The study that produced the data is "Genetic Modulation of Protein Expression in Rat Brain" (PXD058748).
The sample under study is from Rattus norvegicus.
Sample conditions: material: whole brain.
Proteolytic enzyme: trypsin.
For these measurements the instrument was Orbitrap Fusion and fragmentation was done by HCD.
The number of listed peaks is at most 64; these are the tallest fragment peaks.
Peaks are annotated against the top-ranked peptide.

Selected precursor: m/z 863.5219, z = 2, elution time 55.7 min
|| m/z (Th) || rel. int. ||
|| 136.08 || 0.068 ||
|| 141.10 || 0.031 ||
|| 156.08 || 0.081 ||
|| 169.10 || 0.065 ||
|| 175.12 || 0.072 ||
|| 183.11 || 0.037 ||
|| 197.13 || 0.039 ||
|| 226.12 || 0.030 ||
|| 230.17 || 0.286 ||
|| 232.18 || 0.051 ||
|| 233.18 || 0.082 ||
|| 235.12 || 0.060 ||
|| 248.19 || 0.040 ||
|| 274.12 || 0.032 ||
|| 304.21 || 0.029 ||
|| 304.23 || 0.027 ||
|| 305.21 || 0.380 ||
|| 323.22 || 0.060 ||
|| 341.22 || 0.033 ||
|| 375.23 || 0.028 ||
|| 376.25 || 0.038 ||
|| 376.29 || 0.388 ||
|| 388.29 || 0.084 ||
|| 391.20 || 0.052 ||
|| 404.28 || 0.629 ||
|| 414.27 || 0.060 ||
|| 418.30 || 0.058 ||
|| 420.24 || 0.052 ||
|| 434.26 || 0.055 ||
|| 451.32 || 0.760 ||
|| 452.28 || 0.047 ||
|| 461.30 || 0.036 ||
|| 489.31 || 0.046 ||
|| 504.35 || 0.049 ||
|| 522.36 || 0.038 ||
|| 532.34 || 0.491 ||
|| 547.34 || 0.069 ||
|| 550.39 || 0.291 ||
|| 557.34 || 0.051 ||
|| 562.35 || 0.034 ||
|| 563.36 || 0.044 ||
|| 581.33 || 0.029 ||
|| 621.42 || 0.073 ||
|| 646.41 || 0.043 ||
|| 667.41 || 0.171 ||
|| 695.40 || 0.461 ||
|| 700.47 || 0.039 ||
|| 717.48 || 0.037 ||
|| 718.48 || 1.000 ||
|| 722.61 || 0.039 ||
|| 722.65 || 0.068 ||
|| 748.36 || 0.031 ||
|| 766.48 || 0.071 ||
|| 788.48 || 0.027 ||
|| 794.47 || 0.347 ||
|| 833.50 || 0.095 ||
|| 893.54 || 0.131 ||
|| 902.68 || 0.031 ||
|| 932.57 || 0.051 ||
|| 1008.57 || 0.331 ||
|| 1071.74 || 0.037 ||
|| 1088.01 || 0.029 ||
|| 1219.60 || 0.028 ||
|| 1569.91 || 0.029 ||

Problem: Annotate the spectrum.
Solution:
ion	m/z
y1	451.32
y2	550.39
y3	621.42
y4	718.48
y5	833.50
y6	932.57
b1	404.28
b2	532.34
b3	695.40
b4	794.47
b5	893.54
b6	1008.57
y4-H2O	700.47
a1	376.29
a2	504.35
a3	667.41
a4	766.48
int. PA-CO	141.10
int. PA	169.10
int. QYV	391.20
imm. Y	136.08
whole tag	305.21

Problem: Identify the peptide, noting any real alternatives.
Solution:
1. [+304.2071]-VQYVVDPAVK[+304.2071]	99%

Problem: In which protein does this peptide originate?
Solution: Anaphase-promoting complex subunit 1 (Anapc1, A6HQ36), residues 236 to 245.

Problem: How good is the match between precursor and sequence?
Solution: Calc. m/z 863.5234, error -1.7 ppm.

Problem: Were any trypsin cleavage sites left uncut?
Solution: None present.